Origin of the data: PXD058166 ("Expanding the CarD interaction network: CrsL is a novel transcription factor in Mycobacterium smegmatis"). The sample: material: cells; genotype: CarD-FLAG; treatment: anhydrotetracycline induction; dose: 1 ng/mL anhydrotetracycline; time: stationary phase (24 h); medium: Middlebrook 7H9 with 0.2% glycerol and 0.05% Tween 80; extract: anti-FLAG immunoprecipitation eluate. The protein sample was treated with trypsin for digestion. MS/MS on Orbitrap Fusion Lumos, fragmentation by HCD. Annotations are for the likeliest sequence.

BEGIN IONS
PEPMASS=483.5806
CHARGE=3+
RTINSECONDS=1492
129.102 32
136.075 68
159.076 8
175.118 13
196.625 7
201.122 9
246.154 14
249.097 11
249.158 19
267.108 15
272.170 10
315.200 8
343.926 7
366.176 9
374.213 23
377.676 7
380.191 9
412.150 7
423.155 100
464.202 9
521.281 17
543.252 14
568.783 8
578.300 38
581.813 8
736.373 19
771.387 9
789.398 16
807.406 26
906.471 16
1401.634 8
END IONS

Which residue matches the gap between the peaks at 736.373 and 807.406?
It works out to 71.033, which fits alanine (A) (residue mass 71.037).

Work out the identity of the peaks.
imm. Y 136.08; y5 578.30; y8 807.41; y3 374.21; y7 736.37; a2 249.16; y4 521.28; y8-18 789.40; y9 906.47; int(EH) 267.11; y2 246.15; b4 543.25; y1 175.12; int(EH-18) 249.10; int(LEH) 380.19; int(EHV) 366.18; int(GT) 159.08

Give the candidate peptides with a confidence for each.
1) YLEHVAGTGFQAR (99%)

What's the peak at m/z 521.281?
mz=521.281; ion=y4; description=the last 4 residues (FQAR), charge 1+

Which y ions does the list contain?
y1, y2, y3, y4, y5, y7, y8 and y9.

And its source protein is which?
Methyltransferase type 11 (MSMEI_5042, I7GDM7), residues 144 to 156 (other genes whose proteins hold it: 1).